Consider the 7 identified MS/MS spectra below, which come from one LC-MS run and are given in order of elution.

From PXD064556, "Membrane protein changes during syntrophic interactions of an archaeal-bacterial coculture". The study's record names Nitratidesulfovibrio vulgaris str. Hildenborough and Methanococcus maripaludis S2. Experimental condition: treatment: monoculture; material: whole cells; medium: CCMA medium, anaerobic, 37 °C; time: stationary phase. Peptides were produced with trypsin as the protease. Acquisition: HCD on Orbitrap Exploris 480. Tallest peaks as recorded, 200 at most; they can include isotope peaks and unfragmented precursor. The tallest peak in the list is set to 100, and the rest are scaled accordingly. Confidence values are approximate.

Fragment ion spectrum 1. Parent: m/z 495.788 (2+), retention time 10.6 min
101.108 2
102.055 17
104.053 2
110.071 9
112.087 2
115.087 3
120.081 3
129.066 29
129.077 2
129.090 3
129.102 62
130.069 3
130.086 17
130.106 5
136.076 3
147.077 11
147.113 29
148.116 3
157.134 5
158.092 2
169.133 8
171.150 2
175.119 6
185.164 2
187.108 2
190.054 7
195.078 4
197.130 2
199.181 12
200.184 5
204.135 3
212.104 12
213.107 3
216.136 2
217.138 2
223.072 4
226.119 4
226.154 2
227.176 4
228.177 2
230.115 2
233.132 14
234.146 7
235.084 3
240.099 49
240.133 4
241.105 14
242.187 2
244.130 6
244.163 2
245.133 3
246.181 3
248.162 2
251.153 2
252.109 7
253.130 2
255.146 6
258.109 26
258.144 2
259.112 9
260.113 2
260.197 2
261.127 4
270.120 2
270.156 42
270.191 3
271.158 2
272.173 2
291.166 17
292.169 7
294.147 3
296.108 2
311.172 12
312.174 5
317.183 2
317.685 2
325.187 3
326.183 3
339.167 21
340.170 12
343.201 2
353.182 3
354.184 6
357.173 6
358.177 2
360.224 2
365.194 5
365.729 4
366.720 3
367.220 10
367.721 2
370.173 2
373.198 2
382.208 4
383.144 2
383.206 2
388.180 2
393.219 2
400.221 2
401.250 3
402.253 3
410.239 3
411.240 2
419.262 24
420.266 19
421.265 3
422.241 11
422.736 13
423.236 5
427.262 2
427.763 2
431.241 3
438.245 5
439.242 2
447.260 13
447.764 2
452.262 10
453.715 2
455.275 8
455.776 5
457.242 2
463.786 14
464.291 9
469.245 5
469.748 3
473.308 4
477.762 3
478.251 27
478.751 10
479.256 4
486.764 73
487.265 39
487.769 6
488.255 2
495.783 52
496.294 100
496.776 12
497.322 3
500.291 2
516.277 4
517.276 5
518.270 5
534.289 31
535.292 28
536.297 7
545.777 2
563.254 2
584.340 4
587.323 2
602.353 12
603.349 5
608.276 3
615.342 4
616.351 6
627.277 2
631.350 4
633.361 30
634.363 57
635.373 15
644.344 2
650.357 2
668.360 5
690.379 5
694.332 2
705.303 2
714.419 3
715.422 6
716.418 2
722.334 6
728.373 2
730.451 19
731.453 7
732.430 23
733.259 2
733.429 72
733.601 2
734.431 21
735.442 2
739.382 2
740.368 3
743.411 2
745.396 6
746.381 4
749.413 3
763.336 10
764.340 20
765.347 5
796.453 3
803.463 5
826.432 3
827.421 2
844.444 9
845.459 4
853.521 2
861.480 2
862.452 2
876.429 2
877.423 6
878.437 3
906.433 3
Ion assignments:
y1 147.113
y2 246.181
y3 360.224
y4 473.308
y5 602.353
y6 730.451
y6 2+ 365.729
b2 261.127
b4 518.270
b5 631.350
b6 745.396
b6 2+ 373.198
b7 844.444
b7 2+ 422.736
y1-H2O 129.102
y1-NH3 130.086
y3-NH3 343.201
y5-H2O 584.340
b2-CH4SO 197.130
b6-NH3 728.373
b7-NH3 827.421
a2 233.132
precursor-CH4SO 2+ 463.786
immonium K 101.108
immonium E 102.055
immonium M 104.053
y1-H2O M+1 130.106
y1 M+1 148.116
b7 2+ M+1 423.236
precursor-CH4SO 2+ M+1 464.291
y6 M+1 731.453
Ranked matches:
1. M[+15.9949]IKEINVK - 90%
Formula: C43H79N11O13S | Protein's organism: Methanococcus maripaludis

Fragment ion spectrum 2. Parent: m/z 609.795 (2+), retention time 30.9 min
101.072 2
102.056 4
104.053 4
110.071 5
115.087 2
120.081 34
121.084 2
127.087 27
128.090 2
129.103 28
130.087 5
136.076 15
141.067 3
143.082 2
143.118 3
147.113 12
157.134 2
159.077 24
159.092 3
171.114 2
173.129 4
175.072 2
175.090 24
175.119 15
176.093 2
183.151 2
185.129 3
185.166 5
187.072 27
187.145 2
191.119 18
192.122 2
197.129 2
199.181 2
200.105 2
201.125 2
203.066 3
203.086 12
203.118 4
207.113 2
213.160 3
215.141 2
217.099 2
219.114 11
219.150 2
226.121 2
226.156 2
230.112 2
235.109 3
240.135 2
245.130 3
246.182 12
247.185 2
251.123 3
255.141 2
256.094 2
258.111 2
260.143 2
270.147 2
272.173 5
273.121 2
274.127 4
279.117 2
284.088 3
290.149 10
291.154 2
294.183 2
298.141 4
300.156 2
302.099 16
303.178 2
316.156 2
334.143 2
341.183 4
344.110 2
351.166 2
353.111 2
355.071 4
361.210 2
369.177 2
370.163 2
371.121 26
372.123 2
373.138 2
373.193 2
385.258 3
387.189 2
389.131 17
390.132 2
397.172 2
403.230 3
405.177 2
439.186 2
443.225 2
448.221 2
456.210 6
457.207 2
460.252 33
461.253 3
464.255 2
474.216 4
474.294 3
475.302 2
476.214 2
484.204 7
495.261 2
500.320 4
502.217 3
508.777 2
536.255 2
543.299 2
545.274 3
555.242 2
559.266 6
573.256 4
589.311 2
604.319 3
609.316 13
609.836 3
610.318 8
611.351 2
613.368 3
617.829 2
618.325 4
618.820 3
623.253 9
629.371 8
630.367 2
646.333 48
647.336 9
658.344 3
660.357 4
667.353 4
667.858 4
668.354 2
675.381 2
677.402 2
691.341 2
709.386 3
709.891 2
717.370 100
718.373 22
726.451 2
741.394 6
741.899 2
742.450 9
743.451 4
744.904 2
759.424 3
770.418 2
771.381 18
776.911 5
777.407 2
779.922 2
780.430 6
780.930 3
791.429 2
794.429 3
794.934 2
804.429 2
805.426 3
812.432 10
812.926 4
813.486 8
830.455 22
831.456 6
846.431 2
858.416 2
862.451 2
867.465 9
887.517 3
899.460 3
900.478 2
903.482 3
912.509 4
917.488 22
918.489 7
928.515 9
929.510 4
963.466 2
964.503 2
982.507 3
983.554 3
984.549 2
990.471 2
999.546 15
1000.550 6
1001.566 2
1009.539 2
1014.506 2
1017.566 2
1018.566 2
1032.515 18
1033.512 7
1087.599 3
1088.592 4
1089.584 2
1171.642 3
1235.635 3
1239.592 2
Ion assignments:
y1 175.119
y2 290.149
y3 403.230
y4 460.252
y5 646.333
y6 717.370
y7 830.455
y8 917.488
y9 1032.515
b2 187.072
b3 302.099
b4 389.131
b5 502.217
b6 573.256
y2-NH3 273.121
y4-NH3 443.225
y9-H2O 1014.506
b3-H2O 284.088
b4-H2O 371.121
b5-H2O 484.204
b6-H2O 555.242
a2 159.077
int(GL-CO) 143.118
int(IA-CO) 157.134
int(GL) 171.114
int(SI-CO) 173.129
int(DS-CO) 175.072
int(IA) 185.129
int(SI) 201.125
int(DS) 203.066
int(ADSI) 387.189
immonium W 159.092
y2 M+1 291.154
b4-H2O M+1 372.123
b4 M+1 390.132
y4 M+1 461.253
y5 M+1 647.336
y6 M+1 718.373
y7 M+1 831.456
y8 M+1 918.489
y9 M+1 1033.512
Ranked matches:
1. DADSIAWGLDR - 99%
Formula: C52H79N15O19 | Protein's organism: Methanococcus maripaludis
Likely co-fragmented peptide: AMAAFVM[+15.9949]AEKVADIDVK, 3+, precursor 608.98. Ions: y1 147.113, b2 203.086, y2 246.182, y3 361.210, y4 474.294, y6 660.357, y7 759.424, y8 887.517, y10 1087.599

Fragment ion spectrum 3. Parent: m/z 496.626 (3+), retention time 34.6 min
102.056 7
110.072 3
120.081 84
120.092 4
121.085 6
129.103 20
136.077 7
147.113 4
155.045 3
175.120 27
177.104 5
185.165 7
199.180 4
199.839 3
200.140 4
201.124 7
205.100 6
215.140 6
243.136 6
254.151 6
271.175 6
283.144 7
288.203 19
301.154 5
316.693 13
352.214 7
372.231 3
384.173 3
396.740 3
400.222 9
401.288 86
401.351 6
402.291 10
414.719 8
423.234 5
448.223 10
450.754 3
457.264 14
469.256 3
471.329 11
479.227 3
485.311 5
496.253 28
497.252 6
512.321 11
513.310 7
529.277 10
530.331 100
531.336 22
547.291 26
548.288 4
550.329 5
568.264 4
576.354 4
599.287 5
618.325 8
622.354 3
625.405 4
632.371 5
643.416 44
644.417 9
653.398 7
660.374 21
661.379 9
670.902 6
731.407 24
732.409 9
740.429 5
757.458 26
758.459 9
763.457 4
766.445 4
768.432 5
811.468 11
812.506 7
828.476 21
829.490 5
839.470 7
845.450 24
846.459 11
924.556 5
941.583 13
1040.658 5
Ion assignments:
y1 175.120
y2 288.203
y3 401.288
y4 530.331
y5 643.416
y6 757.458
y8 941.583
y9 1040.658
y12 2+ 670.902
b2 205.100
b4 448.223
b5 547.291
b6 660.374
b7 731.407
b8 845.450
b8 2+ 423.234
y2-NH3 271.175
y4-H2O 512.321
y4-NH3 513.310
y5-H2O 625.405
y6-NH3 740.429
y7-NH3 811.468
y8-NH3 924.556
y10-NH3 2+ 576.354
b5-H2O 529.277
b8-NH3 2+ 414.719
a2 177.104
int(LE-CO) 215.140
int(LE) 243.136
int(GDK) 301.154
int(GDKV) 400.222
immonium E 102.056
immonium F 120.081
immonium F M+1 121.085
y3 M+1 402.291
y4 M+1 531.336
y5 M+1 644.417
b6 M+1 661.379
b7 M+1 732.409
y6 M+1 758.459
b8 M+1 846.459
Ranked matches:
1. FGDKVIANLELLR - 99%
Formula: C68H114N18O19 | Protein's organism: Methanococcus maripaludis

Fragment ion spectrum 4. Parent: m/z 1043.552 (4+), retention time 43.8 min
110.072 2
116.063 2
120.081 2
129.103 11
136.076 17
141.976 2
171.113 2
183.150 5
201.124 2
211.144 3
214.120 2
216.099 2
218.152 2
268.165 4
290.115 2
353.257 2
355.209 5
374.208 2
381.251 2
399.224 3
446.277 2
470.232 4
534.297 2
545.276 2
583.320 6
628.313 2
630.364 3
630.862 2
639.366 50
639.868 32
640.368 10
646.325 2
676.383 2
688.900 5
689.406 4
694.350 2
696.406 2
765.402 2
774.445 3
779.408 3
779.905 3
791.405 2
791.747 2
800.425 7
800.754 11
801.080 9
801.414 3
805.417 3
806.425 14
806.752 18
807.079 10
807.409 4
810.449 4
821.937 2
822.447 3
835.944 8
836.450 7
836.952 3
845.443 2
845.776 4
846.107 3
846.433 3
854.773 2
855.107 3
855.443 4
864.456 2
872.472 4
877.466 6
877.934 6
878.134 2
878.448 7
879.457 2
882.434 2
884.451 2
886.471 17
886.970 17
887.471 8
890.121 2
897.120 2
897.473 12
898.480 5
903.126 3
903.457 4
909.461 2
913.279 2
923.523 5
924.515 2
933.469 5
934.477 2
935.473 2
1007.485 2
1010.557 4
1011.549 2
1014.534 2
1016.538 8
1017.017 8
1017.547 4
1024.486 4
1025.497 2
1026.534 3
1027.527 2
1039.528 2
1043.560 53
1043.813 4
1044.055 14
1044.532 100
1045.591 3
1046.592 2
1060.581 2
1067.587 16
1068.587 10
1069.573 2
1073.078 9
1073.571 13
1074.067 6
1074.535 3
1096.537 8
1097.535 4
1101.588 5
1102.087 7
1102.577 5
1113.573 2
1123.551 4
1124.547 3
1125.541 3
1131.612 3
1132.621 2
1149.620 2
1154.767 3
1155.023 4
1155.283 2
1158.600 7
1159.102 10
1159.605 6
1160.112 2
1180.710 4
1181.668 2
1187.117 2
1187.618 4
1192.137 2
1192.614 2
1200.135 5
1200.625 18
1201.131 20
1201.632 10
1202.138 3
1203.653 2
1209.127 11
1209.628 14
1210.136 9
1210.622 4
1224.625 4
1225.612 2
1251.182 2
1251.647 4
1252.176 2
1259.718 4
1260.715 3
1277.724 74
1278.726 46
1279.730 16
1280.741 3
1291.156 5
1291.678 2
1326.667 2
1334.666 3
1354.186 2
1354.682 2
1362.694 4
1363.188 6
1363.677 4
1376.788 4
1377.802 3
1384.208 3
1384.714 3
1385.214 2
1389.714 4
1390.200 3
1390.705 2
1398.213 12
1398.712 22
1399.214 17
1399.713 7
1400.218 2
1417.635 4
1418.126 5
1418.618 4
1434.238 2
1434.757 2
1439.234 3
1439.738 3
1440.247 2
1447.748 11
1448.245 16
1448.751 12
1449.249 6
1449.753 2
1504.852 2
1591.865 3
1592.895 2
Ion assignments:
y2 218.152
y3 355.209
y4 470.232
y5 583.320
y6 696.406
y7 810.449
y8 897.473
y9 1010.557
y10 1067.587
y10 2+ 534.297
y12 1277.724
y12 2+ 639.366
y13 1376.788
y13 2+ 688.900
y15 1504.852
y16 1591.865
y23 2+ 1200.625
y24 2+ 1251.182
y35 3+ 1291.678
b4 446.277
b7 805.417
b8 933.469
b9 1096.537
b10 1224.625
b11 2+ 694.350
b13 2+ 779.408
b14 2+ 835.944
b15 2+ 886.471
b17 2+ 1016.538
b18 2+ 1073.078
b19 2+ 1101.588
b20 2+ 1158.600
b21 2+ 1209.127
b21 3+ 806.425
b24 2+ 1362.694
b25 2+ 1398.213
b26 2+ 1447.748
y1-H2O 129.103
y2-NH3 201.124
y12-H2O 1259.718
y12-H2O 2+ 630.364
y23-NH3 2+ 1192.137
b15-H2O 2+ 877.466
b21-H2O 2+ 1200.135
b24-NH3 2+ 1354.186
b25-NH3 2+ 1389.714
b26-NH3 2+ 1439.234
int(LG) 171.113
int(PL-CO) 183.150
int(PL) 211.144
int(NT) 216.099
int(AVP) 268.165
int(PYL) 374.208
int(AVPL) 381.251
int(PYLGN) 545.276
int(PYLGNT) 646.325
immonium H 110.072
immonium F 120.081
immonium Y 136.076
y12-H2O 2+ M+1 630.862
y12 2+ M+1 639.868
y12 2+ M+2 640.368
y13 2+ M+1 689.406
b13 2+ M+1 779.905
b21 3+ M+1 806.752
b14 2+ M+1 836.450
b14 2+ M+2 836.952
b15 2+ M+1 886.970
b15 2+ M+2 887.471
y8 M+1 898.480
b8 M+1 934.477
b8 M+2 935.473
y10 M+1 1068.587
b18 2+ M+1 1073.571
b18 2+ M+2 1074.067
b9 M+1 1097.535
b19 2+ M+1 1102.087
b20 2+ M+1 1159.102
b20 2+ M+2 1159.605
b20 2+ M+3 1160.112
y23 2+ M+1 1201.131
y23 2+ M+2 1201.632
y23 2+ M+3 1202.138
b21 2+ M+1 1209.628
b21 2+ M+2 1210.136
y12-H2O M+1 1260.715
y12 M+1 1278.726
y12 M+2 1279.730
y12 M+3 1280.741
b24-NH3 2+ M+1 1354.682
b24 2+ M+1 1363.188
y13 M+1 1377.802
b25 2+ M+1 1398.712
b25 2+ M+2 1399.214
b25 2+ M+3 1399.713
b26-NH3 2+ M+1 1439.738
b26-NH3 2+ M+2 1440.247
b26 2+ M+1 1448.245
b26 2+ M+2 1448.751
b26 2+ M+3 1449.249
Ranked matches:
1. KLGFTEEQYKYGLLTPYLGNTYSGAVPLGLSNILDHAK - 99%
Formula: C193H296N46O57 | Protein's organism: Methanococcus maripaludis

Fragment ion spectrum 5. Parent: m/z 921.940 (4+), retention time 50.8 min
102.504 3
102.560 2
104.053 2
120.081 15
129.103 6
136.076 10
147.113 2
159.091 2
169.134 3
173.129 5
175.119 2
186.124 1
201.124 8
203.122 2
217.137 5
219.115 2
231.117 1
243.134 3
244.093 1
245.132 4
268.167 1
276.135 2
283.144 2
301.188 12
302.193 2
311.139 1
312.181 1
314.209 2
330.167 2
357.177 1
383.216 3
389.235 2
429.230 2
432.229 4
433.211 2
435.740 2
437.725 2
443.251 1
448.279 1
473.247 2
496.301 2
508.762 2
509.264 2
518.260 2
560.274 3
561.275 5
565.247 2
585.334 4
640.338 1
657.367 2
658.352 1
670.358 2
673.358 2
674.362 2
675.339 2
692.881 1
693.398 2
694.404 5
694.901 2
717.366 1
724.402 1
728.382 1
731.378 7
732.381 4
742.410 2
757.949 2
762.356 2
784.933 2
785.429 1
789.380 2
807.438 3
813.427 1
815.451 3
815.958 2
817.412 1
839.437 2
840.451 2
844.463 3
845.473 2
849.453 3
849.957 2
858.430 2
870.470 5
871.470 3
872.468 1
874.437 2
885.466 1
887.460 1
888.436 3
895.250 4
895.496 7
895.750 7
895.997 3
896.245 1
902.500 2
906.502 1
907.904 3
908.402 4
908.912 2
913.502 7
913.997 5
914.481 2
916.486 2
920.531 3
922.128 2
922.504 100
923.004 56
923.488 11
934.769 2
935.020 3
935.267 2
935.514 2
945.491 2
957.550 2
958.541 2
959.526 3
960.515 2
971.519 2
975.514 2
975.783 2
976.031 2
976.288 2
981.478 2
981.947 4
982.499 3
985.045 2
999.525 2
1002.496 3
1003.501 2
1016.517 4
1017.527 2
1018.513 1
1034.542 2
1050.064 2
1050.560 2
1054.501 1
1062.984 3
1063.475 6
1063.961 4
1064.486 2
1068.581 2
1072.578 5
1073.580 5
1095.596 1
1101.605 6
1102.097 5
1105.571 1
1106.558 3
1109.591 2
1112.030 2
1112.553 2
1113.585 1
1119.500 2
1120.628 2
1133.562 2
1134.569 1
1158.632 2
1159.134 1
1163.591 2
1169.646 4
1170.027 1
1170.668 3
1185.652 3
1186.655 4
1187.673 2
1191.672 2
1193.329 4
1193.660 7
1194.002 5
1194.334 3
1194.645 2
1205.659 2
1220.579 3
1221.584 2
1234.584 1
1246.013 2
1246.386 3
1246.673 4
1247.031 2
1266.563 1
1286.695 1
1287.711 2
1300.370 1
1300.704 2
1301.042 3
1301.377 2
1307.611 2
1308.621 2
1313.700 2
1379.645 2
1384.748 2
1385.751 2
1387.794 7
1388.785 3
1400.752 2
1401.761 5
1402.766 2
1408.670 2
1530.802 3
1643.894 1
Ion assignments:
y1 175.119
y2 312.181
y3 383.216
y4 496.301
y6 724.402
y7 839.437
y8 1002.496
y10 1220.579
y11 1307.611
y12 1408.670
y15 2+ 907.904
y17 2+ 1062.984
b2 245.132
b6 673.358
b10 1105.571
b9-H2O 1016.517
a2 217.137
immonium M 104.053
immonium F 120.081
immonium Y 136.076
y15 2+ M+1 908.402
y8 M+1 1003.501
b9-H2O M+1 1017.527
y10 M+1 1221.584
y11 M+1 1308.621
Ranked matches:
1. IMISEVPTYAIENVYFYENTSSMYDEVLAHR - 90%
Formula: C166H246N38O53S2 | Protein's organism: Methanococcus maripaludis
Likely co-fragmented peptide: M[+15.9949]VGFNPDNIDFIPVASLLGDNVFKK, 3+, precursor 922.81. Ions: y1 147.113, b5 565.247, y7 807.438, y11 1191.672, y13 1387.794

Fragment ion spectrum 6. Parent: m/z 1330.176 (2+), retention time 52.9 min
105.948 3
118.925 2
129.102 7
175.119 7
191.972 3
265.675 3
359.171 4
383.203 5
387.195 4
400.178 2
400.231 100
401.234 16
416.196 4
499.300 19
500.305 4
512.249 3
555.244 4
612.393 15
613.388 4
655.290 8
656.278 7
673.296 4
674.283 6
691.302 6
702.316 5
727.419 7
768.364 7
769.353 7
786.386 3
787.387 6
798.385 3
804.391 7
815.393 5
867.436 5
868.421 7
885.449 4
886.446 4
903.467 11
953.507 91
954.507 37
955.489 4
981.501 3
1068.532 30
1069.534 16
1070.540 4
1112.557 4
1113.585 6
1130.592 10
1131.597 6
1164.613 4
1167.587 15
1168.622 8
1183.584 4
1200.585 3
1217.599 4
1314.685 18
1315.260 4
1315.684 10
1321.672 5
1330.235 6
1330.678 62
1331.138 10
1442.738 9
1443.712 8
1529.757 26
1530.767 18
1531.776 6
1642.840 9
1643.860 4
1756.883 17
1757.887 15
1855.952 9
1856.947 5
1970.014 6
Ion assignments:
y1 175.119
y4 400.231
y5 499.300
y6 612.393
y7 727.419
y9 953.507
y10 1068.532
y11 1167.587
y12 1314.685
y13 1442.738
y14 1529.757
y15 1642.840
y16 1756.883
y17 1855.952
b7 691.302
b8 804.391
b9 903.467
b11 1130.592
b12 1217.599
y4-NH3 383.203
b7-H2O 673.296
b7-NH3 674.283
b8-H2O 786.386
b9-H2O 885.449
b11-H2O 1112.557
b12-NH3 1200.585
precursor-NH3 2+ 1321.672
int(PNF) 359.171
int(GPNF) 416.196
y4 M+1 401.234
y5 M+1 500.305
b9-H2O M+1 886.446
y9 M+1 954.507
y10 M+1 1069.534
y10 M+2 1070.540
b11 M+1 1131.597
y12 M+1 1315.684
y14 M+1 1530.767
y14 M+2 1531.776
y16 M+1 1757.887
y17 M+1 1856.947
Ranked matches:
1. SSTGPNFLVNLSQFVDPEDIVPGAR - 99%
Formula: C118H183N31O39 | Protein's organism: Methanococcus maripaludis

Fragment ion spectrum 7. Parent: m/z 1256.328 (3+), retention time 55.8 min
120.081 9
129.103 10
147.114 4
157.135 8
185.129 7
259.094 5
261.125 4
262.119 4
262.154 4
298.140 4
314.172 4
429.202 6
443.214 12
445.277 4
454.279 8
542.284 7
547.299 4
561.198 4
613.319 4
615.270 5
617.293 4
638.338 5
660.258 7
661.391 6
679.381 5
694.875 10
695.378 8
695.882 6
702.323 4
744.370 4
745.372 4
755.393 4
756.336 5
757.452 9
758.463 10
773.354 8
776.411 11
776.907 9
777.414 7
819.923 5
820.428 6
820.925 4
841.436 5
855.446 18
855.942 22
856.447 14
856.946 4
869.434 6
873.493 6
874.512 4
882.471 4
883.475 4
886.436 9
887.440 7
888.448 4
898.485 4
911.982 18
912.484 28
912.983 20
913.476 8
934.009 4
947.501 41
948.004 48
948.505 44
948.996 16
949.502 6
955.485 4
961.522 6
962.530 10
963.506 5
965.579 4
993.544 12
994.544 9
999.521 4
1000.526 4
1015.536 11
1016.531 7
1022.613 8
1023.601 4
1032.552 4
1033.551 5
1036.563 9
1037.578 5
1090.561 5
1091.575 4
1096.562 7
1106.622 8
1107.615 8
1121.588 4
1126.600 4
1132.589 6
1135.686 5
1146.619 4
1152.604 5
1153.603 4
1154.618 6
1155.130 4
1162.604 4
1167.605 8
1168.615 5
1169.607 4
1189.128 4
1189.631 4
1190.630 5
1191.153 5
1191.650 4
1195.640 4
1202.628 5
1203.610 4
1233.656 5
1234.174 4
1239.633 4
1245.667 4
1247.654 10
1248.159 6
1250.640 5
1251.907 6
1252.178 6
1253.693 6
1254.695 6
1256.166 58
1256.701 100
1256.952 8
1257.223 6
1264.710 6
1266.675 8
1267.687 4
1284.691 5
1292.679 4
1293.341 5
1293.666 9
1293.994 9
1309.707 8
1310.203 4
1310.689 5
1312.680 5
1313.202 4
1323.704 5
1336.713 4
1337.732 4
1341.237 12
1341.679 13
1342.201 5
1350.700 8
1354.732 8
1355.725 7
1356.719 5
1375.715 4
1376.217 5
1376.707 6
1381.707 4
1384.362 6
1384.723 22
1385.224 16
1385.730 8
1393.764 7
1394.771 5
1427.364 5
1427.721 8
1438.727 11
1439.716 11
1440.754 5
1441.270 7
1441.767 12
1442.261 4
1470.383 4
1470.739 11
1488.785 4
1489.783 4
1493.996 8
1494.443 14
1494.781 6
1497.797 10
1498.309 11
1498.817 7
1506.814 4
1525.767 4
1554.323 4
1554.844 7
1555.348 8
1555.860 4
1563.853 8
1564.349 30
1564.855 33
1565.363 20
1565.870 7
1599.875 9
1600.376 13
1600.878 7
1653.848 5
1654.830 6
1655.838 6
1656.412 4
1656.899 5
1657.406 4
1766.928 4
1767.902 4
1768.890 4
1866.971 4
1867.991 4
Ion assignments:
y1 147.114
y4 454.279
y9 965.579
y10 1022.613
y11 1135.686
y12 1264.710
y13 1393.764
y18 2+ 934.009
y23 2+ 1154.618
y25 2+ 1233.656
y27 2+ 1312.680
y29 2+ 1384.723
y31 2+ 1497.797
y32 2+ 1554.323
b5 561.198
b6 660.258
b7 773.354
b8 886.436
b9 999.521
y1-H2O 129.103
y29-H2O 2+ 1375.715
y31-H2O 2+ 1488.785
b7-NH3 756.336
b18-H2O 1654.830
precursor-NH3 3+ 1250.640
b8 M+1 887.440
b8 M+2 888.448
b9 M+1 1000.526
y29-H2O 2+ M+1 1376.217
y29-H2O 2+ M+2 1376.707
y29 2+ M+1 1385.224
y29 2+ M+2 1385.730
y13 M+1 1394.771
y31 2+ M+1 1498.309
y31 2+ M+2 1498.817
b18-H2O M+1 1655.838
Ranked matches:
1. AMNEDVILLSGGTSAGVGDLTSTAIEELGGEILVHGIK - 90%
Formula: C162H272N42O58S | Protein's organism: Methanococcus maripaludis